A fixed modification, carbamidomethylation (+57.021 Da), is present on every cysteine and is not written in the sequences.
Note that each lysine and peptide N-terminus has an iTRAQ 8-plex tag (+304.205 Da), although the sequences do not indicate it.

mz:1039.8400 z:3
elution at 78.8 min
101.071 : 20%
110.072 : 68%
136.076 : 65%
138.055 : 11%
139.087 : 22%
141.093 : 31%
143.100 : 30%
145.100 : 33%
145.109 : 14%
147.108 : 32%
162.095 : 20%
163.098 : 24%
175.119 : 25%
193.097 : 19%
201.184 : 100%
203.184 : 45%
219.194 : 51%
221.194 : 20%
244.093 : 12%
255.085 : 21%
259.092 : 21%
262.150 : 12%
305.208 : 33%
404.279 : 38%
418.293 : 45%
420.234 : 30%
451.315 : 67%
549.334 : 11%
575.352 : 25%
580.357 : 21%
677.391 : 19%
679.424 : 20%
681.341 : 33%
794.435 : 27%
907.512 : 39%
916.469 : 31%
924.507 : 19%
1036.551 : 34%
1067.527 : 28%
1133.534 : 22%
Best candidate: DFNLLEQTETLGVGYGCPEDSLISR [very likely]
Formula: C128[13C]7H213N34[15N]O47S
Share of listed intensity explained: 29%
Cleavages seen: 10 of 24
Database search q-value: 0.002
Protein match: Laminin subunit alpha-4 (LAMA4, Q16363)
Location: 1211-1235
Organism: Homo sapiens
Observed mass: 3116.498 Da
Residues whose order the peaks leave open: F2-N3, Q7-Y15, G16-C17, P18-D20, S21-I23
Fragment assignments: 136.076 Imm-Y | 907.512 b5 | 1036.551 b6 | 681.341 b3 | 916.469 y8 | 420.234 b1 | 794.435 b4 | 175.119 y1 | 575.352 y5 | 1133.534 y10 | 101.071 Imm-Q | 262.150 y2

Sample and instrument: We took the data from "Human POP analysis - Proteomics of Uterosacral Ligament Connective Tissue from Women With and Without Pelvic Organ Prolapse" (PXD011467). The sample analysed here came from Homo sapiens. Recorded for this sample: material: uterosacral ligament connective tissue. Enzymatic digestion was performed using trypsin. The instrument used was Q Exactive.